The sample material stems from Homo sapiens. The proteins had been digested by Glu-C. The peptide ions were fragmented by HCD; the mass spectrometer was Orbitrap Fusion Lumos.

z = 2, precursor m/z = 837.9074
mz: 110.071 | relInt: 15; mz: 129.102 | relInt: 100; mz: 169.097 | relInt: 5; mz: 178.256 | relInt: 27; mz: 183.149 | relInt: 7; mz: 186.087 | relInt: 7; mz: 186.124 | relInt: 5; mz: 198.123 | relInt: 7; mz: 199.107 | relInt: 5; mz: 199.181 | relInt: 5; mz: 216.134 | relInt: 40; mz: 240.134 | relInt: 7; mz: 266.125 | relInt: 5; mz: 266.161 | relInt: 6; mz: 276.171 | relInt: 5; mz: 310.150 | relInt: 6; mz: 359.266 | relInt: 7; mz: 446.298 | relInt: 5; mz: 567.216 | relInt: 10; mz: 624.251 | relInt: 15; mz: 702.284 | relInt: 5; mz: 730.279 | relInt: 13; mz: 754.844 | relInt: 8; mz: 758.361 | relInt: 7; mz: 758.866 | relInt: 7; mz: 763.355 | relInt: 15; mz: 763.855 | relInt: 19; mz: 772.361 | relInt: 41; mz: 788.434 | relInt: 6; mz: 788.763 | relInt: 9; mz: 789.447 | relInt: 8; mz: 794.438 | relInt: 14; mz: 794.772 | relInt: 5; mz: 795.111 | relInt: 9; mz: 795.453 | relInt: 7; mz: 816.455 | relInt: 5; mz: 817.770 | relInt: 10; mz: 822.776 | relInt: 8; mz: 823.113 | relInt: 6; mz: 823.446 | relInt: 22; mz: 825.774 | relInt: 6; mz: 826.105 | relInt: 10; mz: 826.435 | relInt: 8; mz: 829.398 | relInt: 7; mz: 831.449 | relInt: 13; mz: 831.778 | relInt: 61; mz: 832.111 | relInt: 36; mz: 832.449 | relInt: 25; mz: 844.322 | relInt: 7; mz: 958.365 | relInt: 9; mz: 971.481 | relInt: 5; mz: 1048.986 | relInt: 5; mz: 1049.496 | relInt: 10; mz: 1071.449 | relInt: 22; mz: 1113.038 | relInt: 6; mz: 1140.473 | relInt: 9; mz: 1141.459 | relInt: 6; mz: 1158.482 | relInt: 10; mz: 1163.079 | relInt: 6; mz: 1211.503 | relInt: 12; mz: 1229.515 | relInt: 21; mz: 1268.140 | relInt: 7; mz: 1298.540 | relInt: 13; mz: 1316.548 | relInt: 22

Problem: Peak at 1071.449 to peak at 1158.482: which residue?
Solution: That is a gap of 87.033, so it matches serine (S) (residue mass 87.032).

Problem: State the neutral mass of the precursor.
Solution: That works out to 1673.800 Da: (m/z − 1.00728) × 2.

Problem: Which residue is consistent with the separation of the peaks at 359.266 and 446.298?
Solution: Subtraction gives 87.032, which matches the residue mass of serine (S) (87.032).

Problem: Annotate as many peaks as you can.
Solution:
359.266: y3
446.298: y4
186.087: b2
567.216: b5
730.279: b6
844.322: b7
958.365: b8
1071.449: b9
1158.482: b10
1229.515: b11
1316.548: b12
772.361: b14^2
1140.473: b10-H2O
1141.459: b10-NH3
1211.503: b11-H2O
1298.540: b12-H2O
763.355: b14-H2O^2
702.284: a6
829.398: prec-NH3^2
110.071: imm H
763.855: b14-H2O^2 isotope

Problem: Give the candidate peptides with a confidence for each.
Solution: GQEDHYNNLSASKVL
Posterior probability: 0.99
Also possible: none close

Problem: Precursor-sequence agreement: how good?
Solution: By calculation the m/z is 837.9077, which means an error of -0.4 ppm.

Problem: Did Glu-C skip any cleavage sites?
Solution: No cut occurred after E3, so the count is 1.